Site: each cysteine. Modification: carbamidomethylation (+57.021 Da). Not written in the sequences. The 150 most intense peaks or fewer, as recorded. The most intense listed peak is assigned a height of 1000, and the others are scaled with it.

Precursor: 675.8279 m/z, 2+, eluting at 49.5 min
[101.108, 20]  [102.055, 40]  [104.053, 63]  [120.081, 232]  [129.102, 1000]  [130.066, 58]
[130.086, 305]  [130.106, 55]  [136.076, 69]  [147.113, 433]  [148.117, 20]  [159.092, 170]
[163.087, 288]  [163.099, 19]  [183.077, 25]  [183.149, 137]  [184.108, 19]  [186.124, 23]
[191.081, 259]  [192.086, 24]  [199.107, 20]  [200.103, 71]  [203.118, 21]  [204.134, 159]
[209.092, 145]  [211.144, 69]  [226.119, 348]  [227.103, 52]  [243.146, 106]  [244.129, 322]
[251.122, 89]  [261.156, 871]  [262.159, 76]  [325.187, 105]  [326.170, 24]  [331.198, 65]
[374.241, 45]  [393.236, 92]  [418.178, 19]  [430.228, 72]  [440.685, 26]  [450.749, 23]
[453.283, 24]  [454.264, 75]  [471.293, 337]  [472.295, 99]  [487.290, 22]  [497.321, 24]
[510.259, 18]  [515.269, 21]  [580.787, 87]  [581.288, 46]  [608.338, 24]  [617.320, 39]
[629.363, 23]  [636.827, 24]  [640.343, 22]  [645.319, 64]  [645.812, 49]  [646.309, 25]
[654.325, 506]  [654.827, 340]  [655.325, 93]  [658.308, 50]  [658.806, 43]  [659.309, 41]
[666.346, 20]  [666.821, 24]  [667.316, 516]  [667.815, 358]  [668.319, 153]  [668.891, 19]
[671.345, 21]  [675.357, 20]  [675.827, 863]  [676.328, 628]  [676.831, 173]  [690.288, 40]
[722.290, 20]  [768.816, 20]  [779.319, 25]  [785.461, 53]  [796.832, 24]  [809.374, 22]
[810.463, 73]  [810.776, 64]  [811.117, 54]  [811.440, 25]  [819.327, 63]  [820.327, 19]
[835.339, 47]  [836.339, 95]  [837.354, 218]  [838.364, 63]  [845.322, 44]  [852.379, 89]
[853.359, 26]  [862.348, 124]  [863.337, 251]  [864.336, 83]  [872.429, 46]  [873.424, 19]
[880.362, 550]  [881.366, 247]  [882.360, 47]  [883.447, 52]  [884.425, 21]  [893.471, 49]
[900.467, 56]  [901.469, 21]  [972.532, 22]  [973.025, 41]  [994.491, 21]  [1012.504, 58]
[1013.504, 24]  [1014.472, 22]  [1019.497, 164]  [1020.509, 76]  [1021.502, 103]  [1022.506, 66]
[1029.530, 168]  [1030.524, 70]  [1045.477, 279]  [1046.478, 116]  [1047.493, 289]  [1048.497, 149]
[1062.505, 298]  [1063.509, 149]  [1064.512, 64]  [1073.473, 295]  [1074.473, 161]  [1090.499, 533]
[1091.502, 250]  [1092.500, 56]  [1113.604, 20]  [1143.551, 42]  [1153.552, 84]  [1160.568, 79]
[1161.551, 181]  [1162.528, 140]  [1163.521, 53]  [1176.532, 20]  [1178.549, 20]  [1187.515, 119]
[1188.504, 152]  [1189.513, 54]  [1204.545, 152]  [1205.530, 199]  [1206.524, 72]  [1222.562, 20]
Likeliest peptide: [+43.0058]-FMEDRGTPINK
Conf.: near certain, 99%
Molecular formula: C57H91N17O19S
Precursor error: +1.1 ppm
Explained intensity: 64%
Bonds covered: 10 of 10
Order taken from the database: none
Matched peaks:
101.11 immonium K
102.06 immonium E
104.05 immonium M
120.08 immonium F
129.10 y(1)-18
130.09 y(1)-17
130.11 y(1)-18 13C
147.11 y(1)
148.12 y(1) 13C
163.09 a(1)
183.15 internal-PI-28
191.08 b(1)
192.09 b(1) 13C
199.11 internal-TP
211.14 internal-PI
243.15 y(2)-18
244.13 y(2)-17
261.16 y(2)
262.16 y(2) 13C
325.19 internal-PIN
374.24 y(3)
393.24 y(7)(2+)
440.69 b(7)(2+)
450.75 y(8)(2+)
453.28 y(4)-18
454.26 y(4)-17
471.29 y(4)
472.30 y(4) 13C
515.27 y(9)(2+)
580.79 y(10)(2+)
581.29 y(10)(2+) 13C
629.36 y(6)
666.82 precursor-18(2+)
667.32 precursor-17(2+)
667.82 precursor-17(2+) 13C
668.32 precursor-17(2+) 13C2
675.83 precursor(2+)
676.33 precursor(2+) 13C
676.83 precursor(2+) 13C2
722.29 b(5)
779.32 b(6)
785.46 y(7)
862.35 b(7)-18
863.34 b(7)-17
864.34 b(7)-17 13C
880.36 b(7)
881.37 b(7) 13C
1012.50 y(9)-17
1013.50 y(9)-17 13C
1029.53 y(9)
1062.51 a(9)
1063.51 a(9) 13C
1064.51 a(9) 13C2
1073.47 b(9)-17
1074.47 b(9)-17 13C
1090.50 b(9)
1091.50 b(9) 13C
1092.50 b(9) 13C2
1143.55 y(10)-17
1160.57 y(10)
1187.52 b(10)-17
1204.55 b(10)

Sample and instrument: Derived from Homo sapiens. Conditions of this sample: strain: U2OS; treatment: hydroxyurea; time: 24 h; extract: His10-SUMO-2 conjugate purification (denaturing). Digest: trypsin. Fragmentation type: HCD.